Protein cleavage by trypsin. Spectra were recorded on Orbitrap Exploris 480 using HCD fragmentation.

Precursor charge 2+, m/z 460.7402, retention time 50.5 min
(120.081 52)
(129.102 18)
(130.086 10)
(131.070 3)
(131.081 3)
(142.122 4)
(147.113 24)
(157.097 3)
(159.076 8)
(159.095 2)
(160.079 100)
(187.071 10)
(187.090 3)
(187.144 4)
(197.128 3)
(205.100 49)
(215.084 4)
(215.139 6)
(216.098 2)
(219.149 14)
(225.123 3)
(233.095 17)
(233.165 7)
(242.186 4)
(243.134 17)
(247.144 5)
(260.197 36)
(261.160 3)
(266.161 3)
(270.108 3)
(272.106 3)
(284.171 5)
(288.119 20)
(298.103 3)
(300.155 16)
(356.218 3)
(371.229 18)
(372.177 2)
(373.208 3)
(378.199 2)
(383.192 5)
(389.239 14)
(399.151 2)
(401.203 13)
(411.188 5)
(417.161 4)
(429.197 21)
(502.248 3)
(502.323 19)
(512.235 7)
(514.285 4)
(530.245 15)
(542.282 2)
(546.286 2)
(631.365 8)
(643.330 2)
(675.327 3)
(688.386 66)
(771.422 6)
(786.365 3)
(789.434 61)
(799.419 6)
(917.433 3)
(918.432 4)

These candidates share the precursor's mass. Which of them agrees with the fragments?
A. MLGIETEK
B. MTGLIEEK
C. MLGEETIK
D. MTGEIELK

The answer is D. Matched b and y ions stand at 2 for A, 5 for B, 3 for C and 8 for D.

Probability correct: 99%
Peak labels:
* 129.102 = y1-H2O
* 130.086 = y1-NH3
* 131.081 = internal-TG-CO
* 147.113 = y1
* 159.076 = internal-TG
* 187.071 = internal-GE
* 205.100 = a2
* 215.084 = b2-H2O
* 215.139 = internal-EI-CO
* 225.123 = internal-EI-H2O
* 233.095 = b2
* 242.186 = y2-H2O
* 243.134 = internal-EI
* 260.197 = y2
* 270.108 = internal-TGE-H2O
* 272.106 = b3-H2O
* 288.119 = internal-TGE
* 300.155 = internal-GEI
* 356.218 = internal-IEL
* 371.229 = y3-H2O
* 372.177 = internal-EIE
* 389.239 = y3
* 401.203 = internal-TGEI
* 429.197 = internal-GEIE
* 502.323 = y4
* 631.365 = y5
* 688.386 = y6
* 771.422 = y7-H2O
* 789.434 = y7